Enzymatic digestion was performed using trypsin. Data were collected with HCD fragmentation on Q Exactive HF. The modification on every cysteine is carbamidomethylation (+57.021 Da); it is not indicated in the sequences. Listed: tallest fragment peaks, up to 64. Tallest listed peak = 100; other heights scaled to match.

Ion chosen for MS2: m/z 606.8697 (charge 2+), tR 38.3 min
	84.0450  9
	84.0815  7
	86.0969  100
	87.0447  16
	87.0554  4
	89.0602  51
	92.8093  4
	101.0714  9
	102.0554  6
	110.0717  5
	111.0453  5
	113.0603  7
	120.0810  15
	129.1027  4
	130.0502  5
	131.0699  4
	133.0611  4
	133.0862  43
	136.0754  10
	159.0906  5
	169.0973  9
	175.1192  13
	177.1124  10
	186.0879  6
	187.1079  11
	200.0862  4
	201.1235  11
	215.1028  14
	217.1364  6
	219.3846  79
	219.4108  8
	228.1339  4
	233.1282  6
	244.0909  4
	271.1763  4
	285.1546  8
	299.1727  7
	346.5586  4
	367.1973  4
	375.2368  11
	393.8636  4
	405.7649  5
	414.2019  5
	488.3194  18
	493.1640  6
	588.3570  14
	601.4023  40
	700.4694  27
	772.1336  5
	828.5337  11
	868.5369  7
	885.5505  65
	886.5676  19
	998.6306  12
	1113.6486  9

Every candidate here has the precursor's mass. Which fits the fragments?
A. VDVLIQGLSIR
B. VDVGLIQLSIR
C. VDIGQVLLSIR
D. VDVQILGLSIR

Option C.

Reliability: 99%
Assigned peaks:
  84.0450 imm. Q-NH3
  86.0969 imm. L/I
  101.0714 imm. Q
  175.1192 y1
  186.0879 int. GQ
  187.1079 a2
  201.1235 int. LS
  215.1028 b2
  228.1339 int. QV
  271.1763 y2-NH3
  285.1546 int. GQV
  299.1727 int. IGQ
  367.1973 b4-H2O
  375.2368 y3
  405.7649 y7-H2O^2+
  488.3194 y4
  601.4023 y5
  700.4694 y6
  828.5337 y7
  868.5369 y8-NH3
  885.5505 y8
  998.6306 y9
  1113.6486 y10